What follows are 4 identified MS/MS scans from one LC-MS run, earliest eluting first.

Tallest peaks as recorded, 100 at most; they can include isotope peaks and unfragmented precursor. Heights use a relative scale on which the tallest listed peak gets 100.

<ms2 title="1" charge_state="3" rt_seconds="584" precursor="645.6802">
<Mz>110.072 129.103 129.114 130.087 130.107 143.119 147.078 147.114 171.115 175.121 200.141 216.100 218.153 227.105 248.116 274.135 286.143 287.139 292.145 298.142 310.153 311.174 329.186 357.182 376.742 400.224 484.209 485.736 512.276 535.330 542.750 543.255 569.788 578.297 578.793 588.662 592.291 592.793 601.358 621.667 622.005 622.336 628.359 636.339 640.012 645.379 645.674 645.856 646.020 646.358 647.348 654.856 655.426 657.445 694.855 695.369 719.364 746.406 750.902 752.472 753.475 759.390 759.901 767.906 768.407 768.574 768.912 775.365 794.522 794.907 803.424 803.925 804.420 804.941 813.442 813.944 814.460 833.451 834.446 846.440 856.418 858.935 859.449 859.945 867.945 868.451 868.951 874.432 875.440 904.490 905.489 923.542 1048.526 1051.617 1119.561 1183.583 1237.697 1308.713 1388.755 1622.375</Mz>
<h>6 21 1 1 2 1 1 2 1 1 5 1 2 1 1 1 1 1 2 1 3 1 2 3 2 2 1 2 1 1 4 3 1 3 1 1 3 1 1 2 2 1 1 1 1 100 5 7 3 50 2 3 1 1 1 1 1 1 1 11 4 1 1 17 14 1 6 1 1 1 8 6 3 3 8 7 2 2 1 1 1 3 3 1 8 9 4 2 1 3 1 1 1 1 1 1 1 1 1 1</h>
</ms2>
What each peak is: 147.114 [y1+], 218.153 [y2+], 655.426 [y7+], 752.472 [y8+], 376.742 [y8++], 813.442 [y16++], 622.005 [y18+++], 310.153 [b3+], 719.364 [b7+], 856.418 [b8+], 485.736 [b9++], 542.750 [b10++], 1183.583 [b11+], 592.291 [b11++], 859.449 [b17++], 129.103 [y1-H2O+], 130.087 [y1-NH3+], 804.941 [y16-NH3++], 292.145 [b3-H2O+], 287.139 [b6-H2O++], 640.012 [precursor-NH3+++], 311.174 [internal NVP], 535.330 [internal PPALGV], 110.072 [imm(H)], 130.107 [y1-H2O+ M+1], 543.255 [b10++ M+1], 592.793 [b11++ M+1], 622.336 [y18+++ M+1], 753.475 [y8+ M+1], 813.944 [y16++ M+1], 859.945 [b17++ M+1]
Hits:
* ATHPPSQHNNVPPALGVAK, probability 90%
Modified residues: none
Elemental formula: C85H135N27O25
Theoretical neutral mass: 1934.0122 Da
Explained intensity: 25%
Measured neutral mass: 1934.019 Da
Probable second peptide in the scan: AKEAPEAADQEHLRGLAK [z=3] - 200.141 [b2+], 329.186 [b3+], 400.224 [b4+], 657.445 [y6+], 1051.617 [y9+], 1308.713 [y12+]

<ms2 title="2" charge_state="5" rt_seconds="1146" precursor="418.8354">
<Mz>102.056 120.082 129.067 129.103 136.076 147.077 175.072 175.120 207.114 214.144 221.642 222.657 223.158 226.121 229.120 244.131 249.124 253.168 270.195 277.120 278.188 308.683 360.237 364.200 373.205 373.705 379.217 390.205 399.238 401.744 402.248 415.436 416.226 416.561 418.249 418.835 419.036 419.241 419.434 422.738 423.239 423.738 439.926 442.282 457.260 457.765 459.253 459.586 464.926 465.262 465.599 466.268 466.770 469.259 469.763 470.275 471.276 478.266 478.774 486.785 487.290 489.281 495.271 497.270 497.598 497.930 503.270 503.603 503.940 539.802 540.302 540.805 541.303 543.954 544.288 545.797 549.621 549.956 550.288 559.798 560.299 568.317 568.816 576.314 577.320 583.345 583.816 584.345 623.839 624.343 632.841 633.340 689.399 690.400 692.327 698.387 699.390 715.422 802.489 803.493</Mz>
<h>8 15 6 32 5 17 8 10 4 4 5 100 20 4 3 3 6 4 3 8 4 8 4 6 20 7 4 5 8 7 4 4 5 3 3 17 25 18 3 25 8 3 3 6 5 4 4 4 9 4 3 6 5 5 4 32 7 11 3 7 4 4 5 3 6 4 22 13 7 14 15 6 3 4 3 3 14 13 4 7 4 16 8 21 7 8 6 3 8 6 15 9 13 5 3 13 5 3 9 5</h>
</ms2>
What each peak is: 175.120 [y1+], 539.802 [y9++], 568.317 [y10++], 379.217 [y10+++], 464.926 [y12+++], 698.387 [b6+], 478.266 [b8++], 495.271 [b13+++], 559.798 [y10-NH3++], 623.839 [y11-NH3++], 249.124 [b4-NH3++], 469.259 [b8-H2O++], 415.436 [precursor-NH3^5], 418.835 [precursor^5], 102.056 [imm(E)], 136.076 [imm(Y)], 419.036 [precursor^5 M+1], 419.241 [precursor^5 M+2], 465.262 [y12+++ M+1], 465.599 [y12+++ M+2], 469.763 [b8-H2O++ M+1], 540.302 [y9++ M+1], 540.805 [y9++ M+2], 541.303 [y9++ M+3], 560.299 [y10-NH3++ M+1], 568.816 [y10++ M+1], 624.343 [y11-NH3++ M+1], 699.390 [b6+ M+1]
Hits:
* QTQRALEKGSVERVYVAR, probability 90%
Modified residues: none
Elemental formula: C89H152N30O28
Theoretical neutral mass: 2089.1392 Da
Explained intensity: 27%
Measured neutral mass: 2089.141 Da

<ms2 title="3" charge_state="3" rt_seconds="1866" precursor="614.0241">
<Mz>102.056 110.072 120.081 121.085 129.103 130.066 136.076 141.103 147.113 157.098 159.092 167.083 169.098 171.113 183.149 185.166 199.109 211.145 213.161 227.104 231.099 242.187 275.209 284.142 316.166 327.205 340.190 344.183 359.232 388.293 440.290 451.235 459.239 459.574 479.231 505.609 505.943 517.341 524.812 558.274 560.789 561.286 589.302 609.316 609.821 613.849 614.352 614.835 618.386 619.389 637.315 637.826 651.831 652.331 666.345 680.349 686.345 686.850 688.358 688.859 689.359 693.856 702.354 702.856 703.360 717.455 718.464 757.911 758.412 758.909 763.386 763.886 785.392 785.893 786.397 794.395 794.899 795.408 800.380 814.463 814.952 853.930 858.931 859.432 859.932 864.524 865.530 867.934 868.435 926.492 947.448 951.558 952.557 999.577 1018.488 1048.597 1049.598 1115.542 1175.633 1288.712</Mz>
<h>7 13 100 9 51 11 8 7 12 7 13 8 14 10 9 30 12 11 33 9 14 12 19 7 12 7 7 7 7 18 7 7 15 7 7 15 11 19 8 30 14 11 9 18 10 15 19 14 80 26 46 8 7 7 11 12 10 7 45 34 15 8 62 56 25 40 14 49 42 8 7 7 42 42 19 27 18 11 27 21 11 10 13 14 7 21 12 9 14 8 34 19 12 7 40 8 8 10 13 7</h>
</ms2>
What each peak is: 147.113 [y1+], 1175.633 [y10+], 1288.712 [y11+], 757.911 [y13++], 505.609 [y13+++], 213.161 [b2+], 129.103 [y1-H2O+], 185.166 [a2+], 102.056 [imm(E)], 505.943 [y13+++ M+1], 758.412 [y13++ M+1], 758.909 [y13++ M+2]
Hits:
* IVLPELSEEEIATLRK, probability 90%
Modified residues: none
Elemental formula: C82H142N20O27
Theoretical neutral mass: 1839.0353 Da
Explained intensity: 15%
Measured neutral mass: 1839.050 Da
Probable second peptide in the scan: TPKLDELEHGPWPSFVTEIKK [z=4] - 199.109 [b2+], 275.209 [y2+], 327.205 [b3+], 388.293 [y3+], 440.290 [b4+], 517.341 [y4+], 618.386 [y5+], 717.455 [y6+], 864.524 [y7+], 926.492 [b8+], 951.558 [y8+]

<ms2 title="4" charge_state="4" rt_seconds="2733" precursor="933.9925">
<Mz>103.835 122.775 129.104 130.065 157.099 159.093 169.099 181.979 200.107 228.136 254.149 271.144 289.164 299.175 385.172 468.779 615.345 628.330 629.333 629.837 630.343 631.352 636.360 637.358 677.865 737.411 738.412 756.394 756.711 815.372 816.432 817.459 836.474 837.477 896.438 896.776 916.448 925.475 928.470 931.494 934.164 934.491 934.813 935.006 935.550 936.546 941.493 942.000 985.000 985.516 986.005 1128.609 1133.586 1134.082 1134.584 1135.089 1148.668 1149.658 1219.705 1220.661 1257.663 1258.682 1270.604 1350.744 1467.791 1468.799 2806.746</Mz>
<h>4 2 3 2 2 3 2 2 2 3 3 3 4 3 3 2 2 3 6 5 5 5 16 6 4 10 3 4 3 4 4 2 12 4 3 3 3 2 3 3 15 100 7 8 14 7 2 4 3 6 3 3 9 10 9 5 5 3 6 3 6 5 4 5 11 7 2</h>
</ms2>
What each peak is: 289.164 [y3+], 636.360 [y6+], 737.411 [y7+], 836.474 [y8+], 1148.668 [y11+], 1219.705 [y12+], 1350.744 [y13+], 941.493 [y17++], 985.000 [y18++], 1133.586 [y21++], 157.099 [b2+], 228.136 [b3+], 299.175 [b4+], 1128.609 [b11+], 1257.663 [b12+], 629.333 [b12++], 677.865 [b13++], 1467.791 [b14+], 129.104 [a2+], 169.099 [internal PA], 271.144 [internal GAAA], 385.172 [internal PAES], 159.093 [imm(W)], 629.837 [b12++ M+1], 630.343 [b12++ M+2], 637.358 [y6+ M+1], 738.412 [y7+ M+1], 837.477 [y8+ M+1], 942.000 [y17++ M+1], 1134.082 [y21++ M+1], 1134.584 [y21++ M+2], 1135.089 [y21++ M+3], 1468.799 [b14+ M+1]
Hits:
* VGAAALDVFRQEPLPAESPFWTMANVVVTPHIGGR, probability 90%
Modified residues: none
Elemental formula: C170H262N46O47S
Theoretical neutral mass: 3731.9246 Da
Explained intensity: 43%
Measured neutral mass: 3731.941 Da

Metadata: In terms of species, the sample is from Acididesulfobacillus acetoxydans. The sample: strain: DSM 29876; material: cells; medium: anoxic basal medium with glycerol and yeast extract; time: mid-exponential phase; treatment: nitrate as electron acceptor (20 mM nitrate). The proteins were cleaved with trypsin. Fragment spectra were generated by HCD and measured on Orbitrap Exploris 480.